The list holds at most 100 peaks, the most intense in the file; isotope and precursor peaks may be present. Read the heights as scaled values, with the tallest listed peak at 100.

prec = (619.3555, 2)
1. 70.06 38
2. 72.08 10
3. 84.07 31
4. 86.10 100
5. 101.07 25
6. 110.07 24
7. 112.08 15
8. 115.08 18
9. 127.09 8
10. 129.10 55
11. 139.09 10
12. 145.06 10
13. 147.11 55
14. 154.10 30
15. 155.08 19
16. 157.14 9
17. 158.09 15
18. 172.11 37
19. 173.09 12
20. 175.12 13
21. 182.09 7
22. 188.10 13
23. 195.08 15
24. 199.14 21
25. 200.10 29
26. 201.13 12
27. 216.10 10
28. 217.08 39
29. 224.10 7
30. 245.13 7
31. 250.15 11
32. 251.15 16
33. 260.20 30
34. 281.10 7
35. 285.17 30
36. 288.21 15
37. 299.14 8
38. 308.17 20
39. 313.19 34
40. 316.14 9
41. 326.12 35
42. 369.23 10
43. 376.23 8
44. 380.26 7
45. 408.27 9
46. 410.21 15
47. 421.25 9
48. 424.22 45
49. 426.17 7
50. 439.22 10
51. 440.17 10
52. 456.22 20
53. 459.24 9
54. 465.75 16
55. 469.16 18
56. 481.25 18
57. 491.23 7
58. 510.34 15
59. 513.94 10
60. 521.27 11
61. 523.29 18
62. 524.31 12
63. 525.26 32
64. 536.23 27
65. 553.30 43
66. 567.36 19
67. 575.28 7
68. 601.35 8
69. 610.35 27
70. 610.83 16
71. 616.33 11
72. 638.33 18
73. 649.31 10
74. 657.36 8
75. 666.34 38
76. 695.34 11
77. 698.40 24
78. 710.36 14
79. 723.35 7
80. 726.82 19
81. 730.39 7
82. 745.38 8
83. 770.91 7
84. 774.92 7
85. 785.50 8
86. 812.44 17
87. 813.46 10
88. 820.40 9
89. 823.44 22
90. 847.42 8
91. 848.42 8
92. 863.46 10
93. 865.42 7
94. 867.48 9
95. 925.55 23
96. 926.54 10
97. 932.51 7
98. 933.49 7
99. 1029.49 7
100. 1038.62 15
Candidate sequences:
  QALLNMGHILK (prob. 99%)
Elemental formula: C55H96N16O14S
Explained intensity: 44%
Bond coverage: 9 of 10
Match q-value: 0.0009
Protein: 2-iminobutanoate/2-iminopropanoate deaminase isoform X1 (LOC100576270, A0A7M7GBQ0)
Taxon: Apis mellifera
Observed mass: 1236.696 Da
Order not shown by the fragments: Q1-A2
Labelled peaks: L/I immonium 86.10, a1 101.07, H immonium 110.07, y1-18 129.10, y1 147.11, a2 172.11, b2-18 182.09, b2 200.10, y2 260.20, int GHI 308.17, b3 313.19, int MGH 326.12, b4-18 408.27, int GHIL 421.25, b8-18^2 424.22, int NMGH 440.17, b9-17^2 481.25, y4 510.34, b5-17 523.29, y5 567.36, p-18^2 610.35, p-17^2 610.83, y6 698.40, b7-18 710.36, y7 812.44, b8-18 847.42, b8-17 848.42, b8 865.42, y8 925.55, y8+i 926.54, y9 1038.62

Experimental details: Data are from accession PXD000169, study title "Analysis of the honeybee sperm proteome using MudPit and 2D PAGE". Source species: Apis mellifera. Semen from mature males pooled, sperm pelleted by repeated centrifugation in Hayes solution; trypsin digestion; MudPIT: strong cation exchange then C18 reverse-phase HPLC on Agilent QTOF; 2D PAGE spots on C18 with Agilent ion trap. Recorded for this sample: material: sperm; time: adult male, 2-3 weeks after emergence; method: MudPIT, strong cation exchange then C18, Agilent QTOF. Peptides were produced with trypsin as the protease.